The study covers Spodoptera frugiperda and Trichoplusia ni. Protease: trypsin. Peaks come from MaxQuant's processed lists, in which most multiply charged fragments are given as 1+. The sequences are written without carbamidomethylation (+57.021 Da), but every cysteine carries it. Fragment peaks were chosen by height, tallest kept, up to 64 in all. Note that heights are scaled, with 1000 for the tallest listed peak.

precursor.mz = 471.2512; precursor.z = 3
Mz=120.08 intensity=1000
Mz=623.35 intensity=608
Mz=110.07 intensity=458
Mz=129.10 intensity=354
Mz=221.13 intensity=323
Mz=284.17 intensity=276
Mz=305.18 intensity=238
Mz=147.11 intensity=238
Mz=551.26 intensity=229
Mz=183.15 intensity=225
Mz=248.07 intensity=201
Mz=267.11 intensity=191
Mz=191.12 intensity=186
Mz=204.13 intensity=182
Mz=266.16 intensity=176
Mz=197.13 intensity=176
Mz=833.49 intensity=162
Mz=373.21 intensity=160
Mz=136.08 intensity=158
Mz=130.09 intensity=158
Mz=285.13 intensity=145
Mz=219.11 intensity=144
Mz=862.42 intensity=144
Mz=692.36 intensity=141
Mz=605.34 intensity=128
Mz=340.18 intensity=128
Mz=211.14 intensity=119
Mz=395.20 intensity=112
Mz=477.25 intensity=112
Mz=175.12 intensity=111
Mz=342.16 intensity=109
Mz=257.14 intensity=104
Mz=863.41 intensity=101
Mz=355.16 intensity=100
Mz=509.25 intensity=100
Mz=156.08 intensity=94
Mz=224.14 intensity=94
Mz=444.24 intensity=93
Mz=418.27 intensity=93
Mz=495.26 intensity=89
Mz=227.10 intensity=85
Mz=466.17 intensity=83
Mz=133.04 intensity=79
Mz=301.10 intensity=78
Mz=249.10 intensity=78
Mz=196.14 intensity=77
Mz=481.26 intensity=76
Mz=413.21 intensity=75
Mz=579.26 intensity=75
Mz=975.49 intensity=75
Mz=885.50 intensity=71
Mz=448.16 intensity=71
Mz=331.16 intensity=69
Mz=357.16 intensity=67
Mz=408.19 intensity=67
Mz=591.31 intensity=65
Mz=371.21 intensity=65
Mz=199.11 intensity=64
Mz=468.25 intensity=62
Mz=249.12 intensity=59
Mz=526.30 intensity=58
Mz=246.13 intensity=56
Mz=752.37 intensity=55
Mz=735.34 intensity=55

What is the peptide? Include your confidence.
FASCIPLPIEHK [0.99]

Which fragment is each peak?
110.07: imm H
120.08: imm F
129.10: y1-H2O
130.09: y1-NH3
133.04: imm C(cam)
147.11: y1
191.12: a2
219.11: b2
266.16: y2-H2O
284.17: y2
340.18: int(PIE)
395.20: y3-H2O
413.21: y3
448.16: b4-H2O
466.17: b4
477.25: int(PIEH)
526.30: y4
551.26: a5
579.26: b5
605.34: y5-H2O
623.35: y5
833.49: y7

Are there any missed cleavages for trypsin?
None.

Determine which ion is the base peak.
The peak at m/z 120.08 is the ion imm F, which here means the immonium ion of phenylalanine.

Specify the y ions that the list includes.
y1, y2, y3, y4, y5 and y7.

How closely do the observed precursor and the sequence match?
We calculate m/z 471.2516, so the error is -0.8 ppm.